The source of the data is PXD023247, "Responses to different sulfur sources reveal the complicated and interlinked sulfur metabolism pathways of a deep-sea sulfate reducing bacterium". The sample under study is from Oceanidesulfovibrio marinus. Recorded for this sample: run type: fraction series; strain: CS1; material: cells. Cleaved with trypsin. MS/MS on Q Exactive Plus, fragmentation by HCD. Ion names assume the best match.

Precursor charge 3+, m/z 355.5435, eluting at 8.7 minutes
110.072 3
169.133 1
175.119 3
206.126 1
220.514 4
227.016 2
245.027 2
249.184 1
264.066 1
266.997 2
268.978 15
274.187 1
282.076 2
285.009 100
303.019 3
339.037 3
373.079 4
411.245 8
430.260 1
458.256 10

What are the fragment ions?
mz,ion
175.119,y1+
274.187,y2+
411.245,y3+
206.126,y3++
458.256,b2+
430.260,a2+
110.072,imm(H)

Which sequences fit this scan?
(+229.16)-NNPVHVR [98%]

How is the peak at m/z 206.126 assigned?
mz=206.126; ion=y3++; description=the last 3 residues (HVR), charge 2+